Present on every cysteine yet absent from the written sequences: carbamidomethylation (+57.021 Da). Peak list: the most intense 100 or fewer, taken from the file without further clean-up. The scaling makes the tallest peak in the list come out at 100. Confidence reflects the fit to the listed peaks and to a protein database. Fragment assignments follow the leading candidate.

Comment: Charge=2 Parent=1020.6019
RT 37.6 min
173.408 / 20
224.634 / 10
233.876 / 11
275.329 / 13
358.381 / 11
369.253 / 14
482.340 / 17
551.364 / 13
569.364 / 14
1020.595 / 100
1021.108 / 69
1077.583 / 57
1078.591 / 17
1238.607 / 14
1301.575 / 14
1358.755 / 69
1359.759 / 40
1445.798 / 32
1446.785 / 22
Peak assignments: 1077.583 = y10, 1358.755 = y13, 1445.798 = y14, 369.253 = b4, 482.340 = b5, 1078.591 = y10 isotope, 1359.759 = y13 isotope
Sequence: LAALLLSPAIPQAAHGVIER - good
Modifications: none | Molecular formula: C93H158N26O25 | Monoisotopic mass: 2039.1891 Da | Explained intensity: 44% | Bonds covered: 5 of 19 | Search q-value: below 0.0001 | Source protein: Methionine--tRNA ligase (metG, A0A0D8FYT4) | Position in protein: 445-464 | Precursor neutral mass: 2039.189 Da | Residues whose order the peaks leave open: L1-L4, P8-I10, P11-R20

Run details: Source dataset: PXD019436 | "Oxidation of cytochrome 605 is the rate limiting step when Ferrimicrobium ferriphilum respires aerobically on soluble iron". Sample origin: Ferrimicrobium acidiphilum DSM 19497. Sample conditions: strain: DSM 19497; material: cells. The enzyme used for digestion was trypsin. Instrument and fragmentation method: Orbitrap Fusion, HCD.